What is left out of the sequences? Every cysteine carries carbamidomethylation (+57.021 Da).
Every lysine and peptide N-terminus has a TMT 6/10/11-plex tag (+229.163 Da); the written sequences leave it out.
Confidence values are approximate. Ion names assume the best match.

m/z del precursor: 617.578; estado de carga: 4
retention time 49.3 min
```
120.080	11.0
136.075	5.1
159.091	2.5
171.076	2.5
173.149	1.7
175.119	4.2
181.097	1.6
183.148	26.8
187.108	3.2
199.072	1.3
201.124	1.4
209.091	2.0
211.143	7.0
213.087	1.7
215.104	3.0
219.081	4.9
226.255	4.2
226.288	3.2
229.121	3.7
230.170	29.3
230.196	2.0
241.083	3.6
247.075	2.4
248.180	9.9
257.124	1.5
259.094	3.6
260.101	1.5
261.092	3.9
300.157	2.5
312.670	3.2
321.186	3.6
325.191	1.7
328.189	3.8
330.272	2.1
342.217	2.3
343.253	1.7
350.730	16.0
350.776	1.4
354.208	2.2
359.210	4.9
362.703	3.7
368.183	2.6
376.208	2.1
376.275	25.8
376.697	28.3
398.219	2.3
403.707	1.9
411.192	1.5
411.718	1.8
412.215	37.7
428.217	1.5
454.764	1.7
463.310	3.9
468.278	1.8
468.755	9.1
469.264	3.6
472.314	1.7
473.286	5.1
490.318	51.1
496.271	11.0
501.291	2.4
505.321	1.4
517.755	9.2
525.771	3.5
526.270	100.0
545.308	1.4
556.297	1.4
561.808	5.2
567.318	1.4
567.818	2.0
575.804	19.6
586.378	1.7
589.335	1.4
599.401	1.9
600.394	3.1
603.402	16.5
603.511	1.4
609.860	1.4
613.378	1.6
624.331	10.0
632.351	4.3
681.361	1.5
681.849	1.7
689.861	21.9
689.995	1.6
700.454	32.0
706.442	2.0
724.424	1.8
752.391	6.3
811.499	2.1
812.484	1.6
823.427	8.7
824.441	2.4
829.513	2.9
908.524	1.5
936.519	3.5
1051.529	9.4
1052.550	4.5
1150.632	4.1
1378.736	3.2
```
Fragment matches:
| m/z | ion |
|---|---|
| 376.275 | y1 |
| 490.318 | y2 |
| 603.402 | y3 |
| 700.454 | y4 |
| 350.730 | y4^2+ |
| 359.210 | b1 |
| 496.271 | b2 |
| 624.331 | b3 |
| 312.670 | b3^2+ |
| 752.391 | b4 |
| 376.697 | b4^2+ |
| 823.427 | b5 |
| 412.215 | b5^2+ |
| 936.519 | b6 |
| 468.755 | b6^2+ |
| 1051.529 | b7 |
| 526.270 | b7^2+ |
| 575.804 | b8^2+ |
| 632.351 | b9^2+ |
| 1378.736 | b10 |
| 689.861 | b10^2+ |
| 473.286 | y2-NH3 |
| 586.378 | y3-NH3 |
| 342.217 | y4-NH3^2+ |
| 811.499 | y5-H2O |
| 812.484 | y5-NH3 |
| 368.183 | b4-NH3^2+ |
| 403.707 | b5-NH3^2+ |
| 517.755 | b7-NH3^2+ |
| 468.278 | a2 |
| 183.148 | int. PI-CO |
| 187.108 | int. DV-CO |
| 211.143 | int. PI |
| 215.104 | int. DV |
| 219.081 | int. DM-CO |
| 241.083 | int. EE-H2O |
| 247.075 | int. DM |
| 257.124 | int. QQ |
| 259.094 | int. EE |
| 261.092 | int. ME |
| 300.157 | int. ALD |
| 328.189 | int. LDV |
| 428.217 | int. QALD |
| 230.170 | cleaved tag |
Proposed peptide: EHQQALDVLDMEEPINK - almost certain
Theoretical neutral mass: 2466.2830 Da; Matched intensity: 79%; Source protein: Cell division cycle protein 16 homolog (CDC16, Q13042); Residues: 85-101; Observed mass: 2466.283 Da; Residues whose order the peaks leave open: M11-E13

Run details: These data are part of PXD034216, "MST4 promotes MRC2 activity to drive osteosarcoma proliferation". Material from Homo sapiens was analysed. Conditions of this sample: strain: SaOS-2; material: osteosarcoma cells; tmt mix: MST4 overexpression and empty vector control, three replicates each. Proteolytic enzyme: trypsin. Fragment spectra were generated by HCD and measured on Orbitrap Fusion.